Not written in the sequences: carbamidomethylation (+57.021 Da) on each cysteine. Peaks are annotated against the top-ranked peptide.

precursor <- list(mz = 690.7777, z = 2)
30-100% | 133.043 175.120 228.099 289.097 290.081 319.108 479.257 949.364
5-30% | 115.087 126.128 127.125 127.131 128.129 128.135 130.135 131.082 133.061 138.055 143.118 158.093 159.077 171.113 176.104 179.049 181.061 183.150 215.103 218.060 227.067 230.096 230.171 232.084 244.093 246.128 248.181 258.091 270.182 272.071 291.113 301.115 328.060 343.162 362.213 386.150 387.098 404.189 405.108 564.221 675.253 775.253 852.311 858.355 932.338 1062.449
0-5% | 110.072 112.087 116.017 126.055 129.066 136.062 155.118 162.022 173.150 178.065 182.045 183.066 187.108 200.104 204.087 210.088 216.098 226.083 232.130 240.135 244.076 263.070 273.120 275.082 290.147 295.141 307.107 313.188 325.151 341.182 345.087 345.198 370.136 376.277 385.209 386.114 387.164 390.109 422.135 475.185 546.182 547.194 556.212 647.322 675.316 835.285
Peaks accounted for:
- immonium R-NH3, 112.087
- a2, 131.082
- immonium C(cam), 133.043
- y1-NH3, 158.093
- b2, 159.077
- y1, 175.120
- y2-NH3, 273.120
- y2, 290.147
- a3, 291.113
- b3, 319.108
- internal-PCQ, 386.150
- y3-NH3, 387.164
- internal-CNN[+0.9840], 390.109
- y3, 404.189
- y7 2+, 475.185
- internal-PCQC, 546.182
- y4-NH3, 547.194
- y4, 564.221
- y5-NH3, 675.253
- internal-PCQCNN[+0.9840], 775.253
- y6-NH3, 835.285
- y6, 852.311
- y7-NH3, 932.338
- y7, 949.364
- y8, 1062.449
Interpretation: TGCLPCQCNN[+0.9840]R
Match confidence: near certain, 99%
Calculated mass: 1379.5380 Da | Precursor error: +2.0 ppm | Backbone bonds with an ion: 8 of 10 | Precursor neutral mass: 1379.541 Da | Order not fixed by the main ion series: T1-G2, C6-Q7

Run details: The sample was prepared from Mus musculus. Conditions of this sample: strain: C57BL/6J; material: pancreatic islets.